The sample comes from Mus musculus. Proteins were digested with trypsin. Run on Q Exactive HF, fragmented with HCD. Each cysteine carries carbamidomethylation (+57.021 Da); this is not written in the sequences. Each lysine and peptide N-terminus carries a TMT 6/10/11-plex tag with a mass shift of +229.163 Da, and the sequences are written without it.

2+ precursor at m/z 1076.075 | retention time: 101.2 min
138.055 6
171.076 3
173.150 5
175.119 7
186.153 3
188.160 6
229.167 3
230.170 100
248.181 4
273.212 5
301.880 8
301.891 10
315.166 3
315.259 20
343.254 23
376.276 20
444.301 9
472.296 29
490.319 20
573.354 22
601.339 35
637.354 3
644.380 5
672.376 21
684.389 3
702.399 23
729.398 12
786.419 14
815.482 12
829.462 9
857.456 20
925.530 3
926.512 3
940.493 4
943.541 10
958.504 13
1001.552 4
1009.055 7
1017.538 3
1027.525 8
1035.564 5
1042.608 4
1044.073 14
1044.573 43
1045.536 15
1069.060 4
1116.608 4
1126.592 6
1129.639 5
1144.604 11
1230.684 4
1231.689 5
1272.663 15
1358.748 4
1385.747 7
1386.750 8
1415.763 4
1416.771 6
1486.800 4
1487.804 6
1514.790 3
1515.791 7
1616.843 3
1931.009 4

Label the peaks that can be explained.
230.170 [tag ion] | 601.339 [b(3)] | 472.296 [b(2)] | 343.254 [b(1)] | 702.399 [y(4)-CH4SO] | 573.354 [y(3)-CH4SO] | 672.376 [b(4)] | 315.259 [a(1)] | 376.276 [y(1)] | 490.319 [y(2)] | 857.456 [b(7)] | 1272.663 [b(11)] | 1045.536 [b(9)] | 1044.073 [parent-CH4SO^2] | 786.419 [b(6)] | 958.504 [b(8)] | 729.398 [b(5)] | 815.482 [y(5)-CH4SO] | 1144.604 [b(10)] | 943.541 [y(6)-CH4SO] | 444.301 [a(2)] | 829.462 [a(7)] | 1027.525 [b(9)-H2O] | 1386.750 [b(12) 13C] | 1385.747 [b(12)] | 1416.771 [y(12)-CH4SO 13C] | 1126.592 [b(10)-H2O] | 1487.804 [a(13) 13C] | 1129.639 [y(8)-CH4SO] | 644.380 [a(4)] | 1231.689 [y(9)-CH4SO 13C] | 1042.608 [y(7)-CH4SO] | 1358.748 [y(11)-CH4SO] | 940.493 [b(8)-H2O] | 1486.800 [a(13)] | 1415.763 [y(12)-CH4SO] | 1116.608 [a(10)] | 1230.684 [y(9)-CH4SO] | 315.166 [SVQ internal] | 637.354 [y(3)] | 1017.538 [a(9)] | 1514.790 [b(13)]

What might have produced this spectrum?
- LEEAGGATSVQIEM[+15.9949]NK (prob. 99%)

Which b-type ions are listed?
b1, b2, b3, b4, b5, b6, b7, b8, b9, b10, b11, b12 and b13.

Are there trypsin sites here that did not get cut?
No.

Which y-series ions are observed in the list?
y1, y2 and y3.